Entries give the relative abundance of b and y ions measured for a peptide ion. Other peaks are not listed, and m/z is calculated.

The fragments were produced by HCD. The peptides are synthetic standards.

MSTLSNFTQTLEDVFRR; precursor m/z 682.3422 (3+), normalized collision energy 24
175.119 2% y1
219.080 14% b2
320.127 7% b3
433.212 3% b4
478.288 1% y3
520.244 2% b5
632.836 7% y10 2+
634.286 1% b6
706.370 10% y11 2+
763.392 24% y12 2+
806.908 100% y13 2+
863.450 37% y14 2+
913.973 70% y15 2+
934.510 2% y7
957.489 64% y16 2+

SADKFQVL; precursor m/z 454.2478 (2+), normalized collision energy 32
132.102 100% y1
159.076 64% b2
231.170 26% y2
274.103 13% b3
275.137 1% b5 2+
339.166 9% b6 2+
359.229 3% y3
402.198 22% b4
506.297 2% y4
549.267 44% b5
634.392 6% y5
677.325 98% b6
749.419 25% y6
776.394 24% b7
820.456 4% y7

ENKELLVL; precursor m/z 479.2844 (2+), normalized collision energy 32
132.102 100% y1
231.170 51% y2
372.188 11% b3
501.230 17% b4
614.314 47% b5
727.398 58% b6
826.467 10% b7

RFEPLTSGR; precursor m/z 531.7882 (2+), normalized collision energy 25
175.119 26% y1
232.140 4% y2
304.177 9% b2
319.172 5% y3
322.182 3% b5 2+
372.706 3% b6 2+
420.220 4% y4
433.219 100% b3
530.272 3% b4
630.357 99% y6
643.356 17% b5
744.404 17% b6
759.400 9% y7
831.436 12% b7
888.457 21% b8
906.468 45% y8

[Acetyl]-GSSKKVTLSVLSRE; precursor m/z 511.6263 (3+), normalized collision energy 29
187.071 6% b2
252.642 4% y4 2+
274.103 2% b3
302.177 4% y5 2+
365.708 4% b7 2+
391.194 39% y3
402.235 2% y7 2+
422.250 9% b8 2+
465.766 5% b9 2+
502.293 3% y9 2+
504.278 100% y4
515.301 13% b10 2+
530.293 6% b5
566.340 4% y10 2+
571.843 2% b11 2+
603.346 39% y5
629.362 12% b6
673.904 3% y12 2+
690.378 85% y6
717.420 2% y13 2+
730.409 8% b7
803.462 12% y7
843.493 6% b8
904.510 3% y8
930.525 6% b9

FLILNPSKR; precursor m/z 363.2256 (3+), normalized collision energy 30
175.119 12% y1
244.153 4% y4 2+
261.160 36% b2
301.174 56% y5 2+
357.716 4% y6 2+
374.244 9% b3
487.299 12% y4
601.342 100% y5
714.426 16% y6
827.510 2% y7

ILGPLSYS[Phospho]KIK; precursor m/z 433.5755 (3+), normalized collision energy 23
147.113 4% y1
227.175 18% b2
260.197 1% y2
284.197 2% b3
381.250 2% b4
494.334 1% b5
508.265 10% y8 2+
536.776 100% y9 2+
555.290 2% y4
593.318 60% y10 2+
718.354 2% y5
805.386 7% y6
918.470 2% y7
1039.522 2% b9